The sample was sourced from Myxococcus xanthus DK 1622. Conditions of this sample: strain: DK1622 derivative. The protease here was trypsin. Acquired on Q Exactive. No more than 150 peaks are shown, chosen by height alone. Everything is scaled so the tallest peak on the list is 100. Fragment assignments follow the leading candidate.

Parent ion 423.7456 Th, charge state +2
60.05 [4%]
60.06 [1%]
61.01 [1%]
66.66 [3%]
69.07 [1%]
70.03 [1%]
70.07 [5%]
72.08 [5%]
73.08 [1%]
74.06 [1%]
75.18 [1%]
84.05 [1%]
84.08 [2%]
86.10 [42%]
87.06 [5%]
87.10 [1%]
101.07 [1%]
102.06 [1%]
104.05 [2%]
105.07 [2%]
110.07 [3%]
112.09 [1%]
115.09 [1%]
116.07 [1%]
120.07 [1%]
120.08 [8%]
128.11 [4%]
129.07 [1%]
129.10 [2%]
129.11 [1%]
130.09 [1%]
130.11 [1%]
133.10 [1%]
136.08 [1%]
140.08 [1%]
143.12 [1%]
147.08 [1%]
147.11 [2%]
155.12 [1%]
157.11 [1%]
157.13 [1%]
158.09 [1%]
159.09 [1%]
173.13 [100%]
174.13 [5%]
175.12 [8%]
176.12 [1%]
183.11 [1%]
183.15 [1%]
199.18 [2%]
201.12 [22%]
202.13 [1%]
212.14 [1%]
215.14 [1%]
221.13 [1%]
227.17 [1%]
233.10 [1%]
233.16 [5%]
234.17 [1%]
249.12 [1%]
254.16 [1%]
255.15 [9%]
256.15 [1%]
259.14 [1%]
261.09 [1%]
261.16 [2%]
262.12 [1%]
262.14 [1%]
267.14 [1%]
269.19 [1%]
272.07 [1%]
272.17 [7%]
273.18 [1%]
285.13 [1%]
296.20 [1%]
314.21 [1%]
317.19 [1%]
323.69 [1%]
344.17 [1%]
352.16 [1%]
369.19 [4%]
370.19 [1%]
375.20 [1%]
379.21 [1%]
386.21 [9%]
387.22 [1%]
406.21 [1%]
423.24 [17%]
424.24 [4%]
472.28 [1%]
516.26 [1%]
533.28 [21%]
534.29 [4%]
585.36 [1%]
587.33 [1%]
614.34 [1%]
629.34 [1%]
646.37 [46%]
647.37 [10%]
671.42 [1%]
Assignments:
173.13 a2
646.37 y5
86.10 imm. L/I
201.12 b2
533.28 y4
647.37 y5 M+1
255.15 y2-NH3
386.21 y3
175.12 y1
120.08 imm. F
272.17 y2
233.16 LF-CO internal
87.06 imm. N
70.07 imm. P
174.13 a2 M+1
534.29 y4 M+1
60.05 a1
369.19 y3-NH3
261.16 LF internal
199.18 IL-CO internal
112.09 imm. R-NH3
158.09 y1-NH3
314.21 b3
323.69 y5++
202.13 b2 M+1
87.10 imm. L/I M+1
387.22 y3 M+1
629.34 y5-NH3
183.11 b2-H2O
176.12 y1 M+1
375.20 LFN internal
227.17 IL internal
256.15 y2-NH3 M+1
262.12 FN internal
234.17 LF-CO internal M+1
254.16 y2-H2O
273.18 y2 M+1
157.11 y1-H2O
370.19 y3-NH3 M+1
296.20 b3-H2O
516.26 y4-NH3
267.14 y4++
Match: SILFNPR
Estimated confidence: near certain, 99%
Chemical formula: C39H63N11O10; Calculated mass: 845.4759 Da; Precursor error: +0.8 ppm; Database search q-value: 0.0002; Species: Myxococcus xanthus